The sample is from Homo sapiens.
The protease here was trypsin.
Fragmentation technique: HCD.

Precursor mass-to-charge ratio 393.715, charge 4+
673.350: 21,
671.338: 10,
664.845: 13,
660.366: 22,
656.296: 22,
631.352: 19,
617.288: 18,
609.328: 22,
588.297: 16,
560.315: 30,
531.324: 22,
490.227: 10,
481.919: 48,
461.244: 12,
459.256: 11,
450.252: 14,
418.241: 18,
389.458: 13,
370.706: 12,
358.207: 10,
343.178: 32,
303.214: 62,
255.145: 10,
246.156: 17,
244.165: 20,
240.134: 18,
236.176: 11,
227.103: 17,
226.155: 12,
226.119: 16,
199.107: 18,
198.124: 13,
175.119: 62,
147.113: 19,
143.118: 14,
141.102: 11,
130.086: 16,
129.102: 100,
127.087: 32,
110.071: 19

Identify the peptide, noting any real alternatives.
KPEKGDEKELDKR
Certainty: near certain

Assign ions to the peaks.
{"y1": 175.119, "b2": 226.155, "y2": 303.214, "parent-NH3(4+)": 389.458, "y3": 418.241, "y7-H2O(2+)": 450.252, "y7(2+)": 459.256, "y12(3+)": 481.919, "y4": 531.324, "y10(2+)": 609.328, "y5": 660.366, "y11-H2O(2+)": 664.845}

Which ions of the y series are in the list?
y1, y2, y3, y4, y5, y7, y10 and y12.

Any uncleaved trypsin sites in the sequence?
3 altogether: after K4, K8 and K12.